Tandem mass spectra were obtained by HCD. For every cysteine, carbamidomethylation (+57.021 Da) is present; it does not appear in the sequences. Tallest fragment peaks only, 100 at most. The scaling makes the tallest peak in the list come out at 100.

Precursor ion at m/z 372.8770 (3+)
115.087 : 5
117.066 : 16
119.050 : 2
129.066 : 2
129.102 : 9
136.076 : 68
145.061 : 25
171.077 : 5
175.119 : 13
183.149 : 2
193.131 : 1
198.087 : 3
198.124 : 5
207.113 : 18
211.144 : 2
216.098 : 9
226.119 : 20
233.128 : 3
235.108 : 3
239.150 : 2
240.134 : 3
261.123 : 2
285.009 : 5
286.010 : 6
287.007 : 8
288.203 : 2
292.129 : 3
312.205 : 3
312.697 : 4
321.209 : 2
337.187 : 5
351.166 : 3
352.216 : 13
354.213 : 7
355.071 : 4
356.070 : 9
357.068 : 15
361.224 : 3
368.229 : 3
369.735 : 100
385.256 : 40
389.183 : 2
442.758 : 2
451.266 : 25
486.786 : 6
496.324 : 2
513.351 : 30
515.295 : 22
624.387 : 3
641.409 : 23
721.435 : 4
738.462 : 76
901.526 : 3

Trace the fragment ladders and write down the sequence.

In neutral form, the 3+ precursor at m/z 372.8770 has a mass of 1115.609 Da.

y series read C-terminus first; origin at water plus a proton (19.018):
y1 175.119: +156.101 = R
y2 288.203: +113.084 = L/I
y3 385.256: +97.053 = P
y4 513.351: +128.095 = K
y5 641.409: +128.058 = Q
y6 738.462: +97.053 = P
y7 901.526: +163.064 = Y
Subtracting the last y ion from MH+: 215.09 = a gap that may be N + T, or Q + S (this step gives no order)

b ions in order from the N-terminus, measured from a proton (1.007):
b2 145.061: +144.054 = a gap that may be G + S (this step gives no order)
b3 216.098: +71.037 = A

Combined: (144.054 Da)AYPQKPLR. These steps give only the mass of each gap. L stands for leucine or isoleucine, which have the same mass.

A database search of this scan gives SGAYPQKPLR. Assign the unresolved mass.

144.054: SG, 144.053 by calculation
Its calculated mass is 1115.609 Da, and the precursor gives 1115.609.

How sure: 0.99
Identified fragments: 175.119 -> y1 | 288.203 -> y2 | 385.256 -> y3 | 193.131 -> y3^2 | 513.351 -> y4 | 641.409 -> y5 | 321.209 -> y5^2 | 738.462 -> y6 | 369.735 -> y6^2 | 901.526 -> y7 | 451.266 -> y7^2 | 486.786 -> y8^2 | 515.295 -> y9^2 | 145.061 -> b2 | 216.098 -> b3 | 368.229 -> y3-NH3 | 496.324 -> y4-NH3 | 624.387 -> y5-NH3 | 312.697 -> y5-NH3^2 | 721.435 -> y6-NH3 | 361.224 -> y6-NH3^2 | 442.758 -> y7-NH3^2 | 198.087 -> b3-H2O | 117.066 -> a2 | 129.066 -> int GA | 183.149 -> int PL-CO | 198.124 -> int PQ-CO | 207.113 -> int AY-CO | 211.144 -> int PL | 226.119 -> int PQ | 233.128 -> int YP-CO | 235.108 -> int AY | 261.123 -> int YP | 292.129 -> int GAY | 354.213 -> int PQK | 389.183 -> int YPQ | 136.076 -> immonium Y